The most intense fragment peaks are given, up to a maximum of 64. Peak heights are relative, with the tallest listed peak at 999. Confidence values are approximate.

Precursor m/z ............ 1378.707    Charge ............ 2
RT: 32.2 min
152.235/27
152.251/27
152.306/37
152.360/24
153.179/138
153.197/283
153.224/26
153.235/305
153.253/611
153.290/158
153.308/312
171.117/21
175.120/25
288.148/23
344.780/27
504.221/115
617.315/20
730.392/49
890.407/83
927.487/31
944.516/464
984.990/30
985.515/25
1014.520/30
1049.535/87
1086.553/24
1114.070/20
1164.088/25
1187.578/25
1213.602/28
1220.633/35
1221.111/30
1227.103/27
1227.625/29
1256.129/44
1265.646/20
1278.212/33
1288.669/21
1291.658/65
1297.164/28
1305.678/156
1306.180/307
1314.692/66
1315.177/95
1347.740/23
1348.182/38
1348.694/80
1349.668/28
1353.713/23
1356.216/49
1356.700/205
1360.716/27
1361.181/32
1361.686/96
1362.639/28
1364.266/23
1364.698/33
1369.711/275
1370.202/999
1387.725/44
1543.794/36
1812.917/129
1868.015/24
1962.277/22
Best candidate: RMSELIGCPVTTVGVGPDREQTIAVQ
Chance of being right: 0.99
Modified residues: none
Monoisotopic mass: 2755.3997 Da
Cleavages seen: 17 of 25
Protein's organism: Akkermansia muciniphila
Neutral mass: 2755.399 Da
Stretches of unproven order: R1-M2, S3-E4, P9-V10, T12-V13, G14-V15, G16-D18, Q21-T22
Fragment matches: {"b2": 288.148, "b4": 504.221, "b5": 617.315, "b6": 730.392, "b8": 890.407, "y8-NH3": 927.487, "y8": 944.516, "b19²⁺": 984.990, "y19²⁺": 985.515, "b20²⁺": 1049.535, "b10": 1086.553, "b22²⁺": 1164.088, "b11": 1187.578, "y11": 1213.602, "b23²⁺": 1220.633, "b24²⁺": 1256.129, "y25-H2O²⁺": 1291.658, "b25-NH3²⁺": 1297.164, "b25²⁺": 1305.678, "b25²⁺+i": 1306.180, "y13": 1369.711, "parent-NH3²⁺": 1370.202, "b13": 1387.725, "b15": 1543.794, "b18": 1812.917}

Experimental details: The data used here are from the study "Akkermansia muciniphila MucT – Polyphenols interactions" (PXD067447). The sample was sourced from Akkermansia muciniphila ATCC BAA-835. The sample: strain: MucT (ATCC BAA-835); material: cells; medium: basal medium; treatment: vehicle control; time: 21 h. Enzyme used for proteolysis: trypsin. Instrument and fragmentation method: Orbitrap Exploris 480, HCD.